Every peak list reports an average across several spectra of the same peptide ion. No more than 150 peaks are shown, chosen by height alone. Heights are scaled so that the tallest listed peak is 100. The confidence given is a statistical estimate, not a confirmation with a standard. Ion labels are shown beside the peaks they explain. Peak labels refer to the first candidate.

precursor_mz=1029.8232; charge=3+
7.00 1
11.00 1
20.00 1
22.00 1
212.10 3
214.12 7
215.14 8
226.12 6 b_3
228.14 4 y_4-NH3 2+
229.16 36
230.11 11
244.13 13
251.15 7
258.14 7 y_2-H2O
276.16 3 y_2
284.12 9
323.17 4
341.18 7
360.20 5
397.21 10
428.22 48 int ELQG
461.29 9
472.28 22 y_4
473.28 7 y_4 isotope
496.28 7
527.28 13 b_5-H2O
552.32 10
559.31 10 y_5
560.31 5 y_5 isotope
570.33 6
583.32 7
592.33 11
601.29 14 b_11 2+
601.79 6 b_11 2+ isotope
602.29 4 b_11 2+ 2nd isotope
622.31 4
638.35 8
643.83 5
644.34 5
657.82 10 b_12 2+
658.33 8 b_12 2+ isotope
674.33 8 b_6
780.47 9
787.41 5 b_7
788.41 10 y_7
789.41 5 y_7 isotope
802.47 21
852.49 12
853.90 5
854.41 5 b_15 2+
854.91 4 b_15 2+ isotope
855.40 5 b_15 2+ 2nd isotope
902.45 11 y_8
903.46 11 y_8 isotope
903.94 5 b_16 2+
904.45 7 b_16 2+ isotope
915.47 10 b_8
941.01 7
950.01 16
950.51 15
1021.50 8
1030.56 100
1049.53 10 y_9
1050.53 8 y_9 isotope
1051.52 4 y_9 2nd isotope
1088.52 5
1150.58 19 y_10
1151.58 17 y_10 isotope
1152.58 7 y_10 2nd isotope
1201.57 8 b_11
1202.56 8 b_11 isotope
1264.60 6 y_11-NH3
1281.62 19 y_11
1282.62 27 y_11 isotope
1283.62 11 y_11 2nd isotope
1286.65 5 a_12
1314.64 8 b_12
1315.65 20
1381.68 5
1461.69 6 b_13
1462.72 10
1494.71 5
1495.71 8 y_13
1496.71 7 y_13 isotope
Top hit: APGRYELQGDNIFMN[Deamidated]VMTFNTQSPVEK
Reliability: 95%
Molecular formula: C135H207N35O44S2; Matched intensity: 50%; Source protein: N-acetylneuraminate anomerase NanQ (nanQ, P45424); Position in protein: 34-60; Organism: Escherichia coli; Order not fixed by the main ion series: A1-G3, R4-E6, G9-N11, T21-Q22, P24-V25, E26-K27

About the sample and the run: Organism of origin: Escherichia coli. For these spectra the fragmentation method was HCD.